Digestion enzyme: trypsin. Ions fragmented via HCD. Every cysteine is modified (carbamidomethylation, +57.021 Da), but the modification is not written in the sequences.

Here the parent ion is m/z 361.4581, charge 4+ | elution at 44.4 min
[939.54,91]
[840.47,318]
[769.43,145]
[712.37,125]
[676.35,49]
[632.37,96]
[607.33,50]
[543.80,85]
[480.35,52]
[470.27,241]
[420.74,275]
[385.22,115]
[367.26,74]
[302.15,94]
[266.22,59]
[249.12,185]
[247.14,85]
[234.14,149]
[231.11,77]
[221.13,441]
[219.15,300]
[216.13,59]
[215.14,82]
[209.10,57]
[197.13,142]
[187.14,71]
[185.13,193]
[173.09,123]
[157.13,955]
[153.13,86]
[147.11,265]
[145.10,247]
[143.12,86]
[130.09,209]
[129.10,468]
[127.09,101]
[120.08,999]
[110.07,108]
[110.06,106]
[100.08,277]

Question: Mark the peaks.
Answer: F immonium at 120.08, a2 at 157.13, y1-18 at 129.10, internal TF-28 at 221.13, y7 at 840.47, internal FV-28 at 219.15, y7^2 at 420.74, y1 at 147.11, internal AT-28 at 145.10, y8^2 at 470.27, y1-17 at 130.09, b2 at 185.13, internal TF at 249.12, y2 at 234.14, y6 at 769.43, internal AT at 173.09, y6^2 at 385.22, H immonium at 110.07, y5 at 632.37, y8 at 939.54, internal FV at 247.14, y9^2 at 543.80, internal TF-18 at 231.11, y2-18 at 216.13, internal AH at 209.10

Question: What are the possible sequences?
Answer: ALATFVAHRELSK (confidence 99%)